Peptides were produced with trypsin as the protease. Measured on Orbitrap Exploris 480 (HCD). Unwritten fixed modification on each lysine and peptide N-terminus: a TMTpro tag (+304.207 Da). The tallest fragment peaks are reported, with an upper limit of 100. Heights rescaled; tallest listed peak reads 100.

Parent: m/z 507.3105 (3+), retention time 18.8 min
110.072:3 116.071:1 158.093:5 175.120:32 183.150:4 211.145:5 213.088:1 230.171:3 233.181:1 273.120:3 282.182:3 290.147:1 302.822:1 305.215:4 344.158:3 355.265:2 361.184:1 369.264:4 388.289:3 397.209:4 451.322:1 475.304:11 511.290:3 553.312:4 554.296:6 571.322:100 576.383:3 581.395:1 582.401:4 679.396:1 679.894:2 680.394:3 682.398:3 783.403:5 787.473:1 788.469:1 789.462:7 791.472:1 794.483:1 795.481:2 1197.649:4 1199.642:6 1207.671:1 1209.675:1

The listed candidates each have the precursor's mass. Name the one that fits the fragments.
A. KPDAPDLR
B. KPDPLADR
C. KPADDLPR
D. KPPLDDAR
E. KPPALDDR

The answer is B. Matched b and y ions stand at 5 for A, 7 for B, 3 for C, 4 for D and 4 for E.

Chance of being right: 0.98
Annotation:
ion	m/z
y1-NH3+	158.09
y1+	175.12
internal PL-CO	183.15
internal PL	211.15
internal PD	213.09
y2-NH3+	273.12
internal PLA	282.18
y2+	290.15
cleaved tag	305.22
y3-NH3+	344.16
y3+	361.18
b1++	369.26
internal DPLA	397.21
b3++	475.30
y5-H2O+	553.31
y5-NH3+	554.30
y5+	571.32
y7+	783.40